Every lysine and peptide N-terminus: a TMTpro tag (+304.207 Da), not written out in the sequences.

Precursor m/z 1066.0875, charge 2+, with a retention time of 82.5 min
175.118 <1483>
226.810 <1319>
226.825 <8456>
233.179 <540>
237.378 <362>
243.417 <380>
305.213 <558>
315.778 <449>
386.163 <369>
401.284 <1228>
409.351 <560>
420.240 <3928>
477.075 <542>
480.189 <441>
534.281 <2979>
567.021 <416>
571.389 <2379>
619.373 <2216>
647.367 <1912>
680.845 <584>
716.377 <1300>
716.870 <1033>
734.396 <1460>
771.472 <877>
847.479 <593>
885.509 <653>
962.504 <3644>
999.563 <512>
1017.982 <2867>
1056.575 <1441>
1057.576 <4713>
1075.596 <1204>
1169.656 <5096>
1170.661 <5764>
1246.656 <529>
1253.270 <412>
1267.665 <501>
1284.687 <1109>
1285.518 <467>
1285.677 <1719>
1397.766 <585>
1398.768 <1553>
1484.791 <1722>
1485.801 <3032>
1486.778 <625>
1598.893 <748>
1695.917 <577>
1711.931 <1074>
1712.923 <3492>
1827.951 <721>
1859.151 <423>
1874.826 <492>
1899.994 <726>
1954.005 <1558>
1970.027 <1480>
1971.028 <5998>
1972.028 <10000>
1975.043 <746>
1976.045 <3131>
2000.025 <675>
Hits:
- DNISLDLGNNAEAVILR (0.99)
Monoisotopic mass: 2130.1605 Da
Mass error: -0.0 ppm
Matched intensity: 50%
Cleavages seen: 13 of 16
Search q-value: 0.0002
Precursor neutral mass: 2130.160 Da
Fragment assignments: y11 isotope at 1170.661 | y11 at 1169.656 | prec-NH3++ at 1057.576 | b1 at 420.240 | b6 at 962.504 | y14 isotope at 1485.801 | b2 at 534.281 | y5 at 571.389 | a3 at 619.373 | b3 at 647.367 | y14 at 1484.791 | y1 at 175.118 | b4 at 734.396 | y10 at 1056.575 | b4-H2O at 716.377 | y3 at 401.284 | b7 at 1075.596 | y12 at 1284.687 | y16 at 1711.931 | y7 at 771.472 | y8 at 885.509 | b5 at 847.479 | y13 at 1397.766 | cleaved tag at 305.213 | b9 at 1246.656 | y9 at 999.563 | y12-NH3 at 1267.665 | NAEA internal at 386.163

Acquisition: Peptides were generated by digestion with trypsin. Analysis was carried out on Orbitrap Fusion Lumos.